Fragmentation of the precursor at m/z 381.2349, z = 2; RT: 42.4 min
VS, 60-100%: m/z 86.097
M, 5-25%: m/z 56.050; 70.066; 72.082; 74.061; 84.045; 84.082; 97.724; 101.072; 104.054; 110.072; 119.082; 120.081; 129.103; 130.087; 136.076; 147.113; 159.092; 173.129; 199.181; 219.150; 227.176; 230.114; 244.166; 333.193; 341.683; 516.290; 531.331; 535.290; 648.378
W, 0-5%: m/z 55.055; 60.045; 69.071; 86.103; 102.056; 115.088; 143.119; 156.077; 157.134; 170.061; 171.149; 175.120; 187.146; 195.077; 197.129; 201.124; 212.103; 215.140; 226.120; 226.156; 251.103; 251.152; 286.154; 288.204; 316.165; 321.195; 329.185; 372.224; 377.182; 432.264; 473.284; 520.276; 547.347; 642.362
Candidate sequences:
#1 ILYGAPK 0.98
Mods: none | Explained intensity: 51% | Bond coverage: 5 of 6 | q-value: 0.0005 | Cleavage: one end was not made by the enzyme | Order not fixed by the main ion series: G4-A5
Interpreted peaks: 70.066: imm. P | 84.082: imm. K-NH3 | 86.097: imm. L/I | 129.103: y1-H2O | 130.087: y1-NH3 | 136.076: imm. Y | 147.113: y1 | 199.181: a2 | 226.120: int(GAP) | 226.156: y2-H2O | 227.176: b2 | 244.166: y2 | 372.224: y4 | 535.290: y5 | 648.378: y6

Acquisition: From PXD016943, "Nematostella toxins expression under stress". The analysed material came from Nematostella vectensis. Conditions of this sample: material: whole polyps (3 females pooled); strain: North Carolina population; treatment: control (20 °C, normal conditions). enzyme=trypsin. MS instrument: Q Exactive | fragmentation: HCD.